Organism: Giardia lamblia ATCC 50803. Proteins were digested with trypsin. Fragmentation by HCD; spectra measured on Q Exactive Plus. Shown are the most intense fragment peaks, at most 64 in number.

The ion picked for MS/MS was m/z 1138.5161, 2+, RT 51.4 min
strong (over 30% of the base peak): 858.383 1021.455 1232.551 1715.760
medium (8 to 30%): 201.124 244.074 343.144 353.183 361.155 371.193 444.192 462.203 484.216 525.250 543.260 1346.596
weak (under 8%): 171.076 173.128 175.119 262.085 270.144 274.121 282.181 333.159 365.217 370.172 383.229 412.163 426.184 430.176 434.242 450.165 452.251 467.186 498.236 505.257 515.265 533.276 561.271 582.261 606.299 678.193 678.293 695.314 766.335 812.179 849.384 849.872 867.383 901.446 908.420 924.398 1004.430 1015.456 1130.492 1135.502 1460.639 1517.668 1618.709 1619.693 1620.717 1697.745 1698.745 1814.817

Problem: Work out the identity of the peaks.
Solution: 175.119: y1, 505.257: y4, 606.299: y5, 766.335: y6, 867.383: y7, 924.398: y8, 1021.455: y9, 1135.502: y10, 1232.551: y11, 1346.596: y12, 1460.639: y13, 1517.668: y14, 1618.709: y15, 1715.760: y16, 858.383: y16²⁺, 1814.817: y17, 201.124: b2, 361.155: b3, 462.203: b4, 561.271: b5, 1004.430: y9-NH3, 1697.745: y16-H2O, 1698.745: y16-NH3, 849.872: y16-NH3²⁺, 343.144: b3-H2O, 444.192: b4-H2O, 543.260: b5-H2O, 173.128: a2, 333.159: a3, 533.276: a5, 244.074: internal C[+57.0215]T-H2O, 262.085: internal C[+57.0215]T, 274.121: internal IC[+57.0215], 370.172: internal PTGN, 484.216: internal PTGNN

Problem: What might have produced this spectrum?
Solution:
  SIC[+57.0215]TVPTGNNPNPGTC[+57.0215]TGC[+57.0215]IR - 99%

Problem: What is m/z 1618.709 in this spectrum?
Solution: At m/z 1618.709: y15, corresponding to the last 15 residues (TGNNPNPGTCTGCIR), charge 1+.

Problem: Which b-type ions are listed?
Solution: b2, b3, b4 and b5.

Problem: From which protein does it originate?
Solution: High cysteine membrane protein Group 3 (GL50803_00103943, A0A644F4J6, Giardia intestinalis), residues 65 to 85.

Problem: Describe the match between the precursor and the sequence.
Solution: With a calculated m/z of 1138.5145, the error comes to +1.4 ppm.